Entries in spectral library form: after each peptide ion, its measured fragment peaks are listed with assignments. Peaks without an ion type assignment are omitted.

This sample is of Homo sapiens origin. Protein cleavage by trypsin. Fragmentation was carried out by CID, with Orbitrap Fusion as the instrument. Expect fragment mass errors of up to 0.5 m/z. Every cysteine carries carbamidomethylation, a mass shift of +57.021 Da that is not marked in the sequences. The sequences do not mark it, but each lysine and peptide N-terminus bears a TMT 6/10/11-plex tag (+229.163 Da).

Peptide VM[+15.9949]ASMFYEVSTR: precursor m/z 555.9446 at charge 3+
(363.21 40) = y3
(451.29 21) = y7²⁺
(456.56 23) = b6²⁺
(462.30 37) = y4
(516.79 15) = y8²⁺
(538.70 100) = b7²⁺
(547.32 24) = b3
(591.28 37) = y5
(592.32 15) = y5+i
(602.76 34) = b8²⁺
(652.68 79) = b9²⁺
(754.31 47) = y6
(765.28 48) = b5
Match confidence: 90%
Runners-up: VMASM[+15.9949]FYEVSTR, 10%

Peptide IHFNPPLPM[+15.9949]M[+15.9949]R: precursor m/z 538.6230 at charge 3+
(371.46 35) = b4²⁺
(419.78 10) = b5²⁺
(437.52 100) = y7²⁺
(494.31 6) = y8²⁺
(524.52 39) = b7²⁺
(566.07 6) = y4
(741.34 30) = b4
(742.41 10) = b4+i
(776.33 10) = y6
(873.28 9) = y7
(874.18 5) = y7+i
Match confidence: 85%

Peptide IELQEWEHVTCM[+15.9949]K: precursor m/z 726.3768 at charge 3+
(376.41 17) = y1
(648.20 100) = b8²⁺
(683.57 25) = y3
(697.52 61) = b9²⁺
(713.38 18) = b4
(720.39 13) = precursor-H2O³⁺
(747.99 16) = b10²⁺
(784.59 60) = y4
(842.36 22) = b5
(883.31 16) = y5
(901.38 16) = b12²⁺
(917.68 25) = y12²⁺
(1028.64 10) = b6
Match confidence: 99%